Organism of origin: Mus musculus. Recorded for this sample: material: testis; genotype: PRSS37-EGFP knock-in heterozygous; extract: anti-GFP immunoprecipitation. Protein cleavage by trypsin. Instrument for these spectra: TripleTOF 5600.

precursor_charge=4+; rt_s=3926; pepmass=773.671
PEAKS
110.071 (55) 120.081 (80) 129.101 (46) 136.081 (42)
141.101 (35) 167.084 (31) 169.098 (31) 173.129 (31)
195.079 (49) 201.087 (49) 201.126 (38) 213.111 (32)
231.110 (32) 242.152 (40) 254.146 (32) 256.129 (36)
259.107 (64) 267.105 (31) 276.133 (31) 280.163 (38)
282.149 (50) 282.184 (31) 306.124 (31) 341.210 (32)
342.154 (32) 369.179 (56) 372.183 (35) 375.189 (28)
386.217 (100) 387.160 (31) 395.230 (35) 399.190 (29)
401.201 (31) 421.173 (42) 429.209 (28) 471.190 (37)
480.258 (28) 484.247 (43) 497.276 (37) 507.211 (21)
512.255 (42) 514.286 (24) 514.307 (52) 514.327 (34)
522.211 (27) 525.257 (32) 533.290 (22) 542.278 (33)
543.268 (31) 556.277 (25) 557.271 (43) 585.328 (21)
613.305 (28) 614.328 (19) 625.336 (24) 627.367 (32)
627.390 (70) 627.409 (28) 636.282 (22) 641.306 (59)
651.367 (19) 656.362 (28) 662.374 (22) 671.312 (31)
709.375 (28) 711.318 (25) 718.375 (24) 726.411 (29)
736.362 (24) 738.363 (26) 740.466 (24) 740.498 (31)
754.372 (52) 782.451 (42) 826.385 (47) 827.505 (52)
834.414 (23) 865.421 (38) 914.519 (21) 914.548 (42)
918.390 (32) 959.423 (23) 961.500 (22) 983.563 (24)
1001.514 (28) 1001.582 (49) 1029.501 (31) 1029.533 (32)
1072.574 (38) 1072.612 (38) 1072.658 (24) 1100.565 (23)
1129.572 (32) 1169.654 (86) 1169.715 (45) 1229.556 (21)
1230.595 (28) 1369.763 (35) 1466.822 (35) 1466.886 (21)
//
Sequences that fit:
* VSLAEFQLGLFGHEPPSLPASSSLIKPNR [probable, 90%]
Modified residues: none; Calculated mass: 3090.6502 Da; Cleavages seen: 12 of 28; Protein: Ninein-like protein (Ninl, Q6ZQ12); Position in protein: 254-282; Protein's organism: Mus musculus; Precursor neutral mass: 3090.655 Da
Assigned peaks:
| m/z | ion |
|---|---|
| 110.07 | immonium H |
| 120.08 | immonium F |
| 169.10 | b2-H2O |
| 256.13 | int(PAS) |
| 282.18 | b3-H2O |
| 342.15 | int(FGH) |
| 369.18 | y3-NH3 |
| 386.22 | y3 |
| 401.20 | int(SLAE) |
| 497.28 | y4-NH3 |
| 514.31 | y4 |
| 585.33 | y11++ |
| 627.39 | y5 |
| 740.47 | y6 |
| 782.45 | y15++ |
| 827.51 | y7 |
| 914.55 | y8 |
| 983.56 | y9-H2O |
| 1001.51 | b19-H2O++ |
| 1001.58 | y9 |
| 1072.61 | y10 |
| 1169.65 | y11 |
| 1369.76 | y13 |
| 1466.82 | y14 |